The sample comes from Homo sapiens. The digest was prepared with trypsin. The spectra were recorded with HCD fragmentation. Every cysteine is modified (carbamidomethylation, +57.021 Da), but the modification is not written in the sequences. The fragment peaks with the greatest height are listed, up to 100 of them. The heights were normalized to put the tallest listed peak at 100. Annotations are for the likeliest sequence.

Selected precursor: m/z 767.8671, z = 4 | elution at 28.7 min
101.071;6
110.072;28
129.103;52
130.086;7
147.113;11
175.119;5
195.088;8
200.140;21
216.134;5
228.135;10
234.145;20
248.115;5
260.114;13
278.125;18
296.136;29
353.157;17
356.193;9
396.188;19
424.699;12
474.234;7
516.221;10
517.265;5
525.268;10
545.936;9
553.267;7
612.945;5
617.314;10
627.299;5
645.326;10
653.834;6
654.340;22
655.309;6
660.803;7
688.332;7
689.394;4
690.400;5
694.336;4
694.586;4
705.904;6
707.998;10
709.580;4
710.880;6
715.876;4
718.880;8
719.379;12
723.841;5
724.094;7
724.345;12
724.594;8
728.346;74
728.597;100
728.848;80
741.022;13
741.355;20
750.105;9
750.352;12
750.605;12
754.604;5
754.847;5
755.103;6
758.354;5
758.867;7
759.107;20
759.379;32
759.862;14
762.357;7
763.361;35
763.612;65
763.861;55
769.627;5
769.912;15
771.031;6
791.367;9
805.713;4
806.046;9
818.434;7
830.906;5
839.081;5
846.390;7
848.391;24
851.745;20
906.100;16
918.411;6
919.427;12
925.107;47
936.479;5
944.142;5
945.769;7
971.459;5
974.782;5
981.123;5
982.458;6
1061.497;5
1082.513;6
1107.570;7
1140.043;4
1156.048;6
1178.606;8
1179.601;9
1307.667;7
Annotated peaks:
147.113: y1
234.145: y2
525.268: y4
791.367: y6
396.188: y6^2
848.391: y7
424.699: y7^2
474.234: y8^2
553.267: y10^2
617.314: y11^2
545.936: y14^3
1082.513: y19^2
1156.048: y20^2
771.031: y20^3
851.745: y23^3
906.100: y24^3
925.107: y25^3
728.346: y26^4
750.105: y27^4
296.136: b3
353.157: b4
516.221: b5
758.354: b8
918.411: b17^2
982.458: b18^2
655.309: b18^3
707.998: b20^3
741.022: b21^3
805.713: b23^3
945.769: b26^3
974.782: b27^3
129.103: y1-H2O
130.086: y1-NH3
216.134: y2-H2O
278.125: b3-H2O
763.361: precursor-H2O^4
763.612: precursor-NH3^4
228.135: internal AVG
101.071: immonium Q
110.072: immonium H
728.597: y26^4+i
728.848: y26^4+2i
741.355: b21^3+i
750.352: y27^4+i
750.605: y27^4+2i
763.861: precursor-NH3^4+i
806.046: b23^3+i
First choice: ASHGYGGKFGVEQDRMDKSAVGHEYQSK (high, 99%)
Chemical formula: C131H198N40O44S; Matched intensity: 69%; Species: Homo sapiens; Order not shown by the fragments: G6-K8, G10-D14, R15-D17, S19-A20, Y25-Q26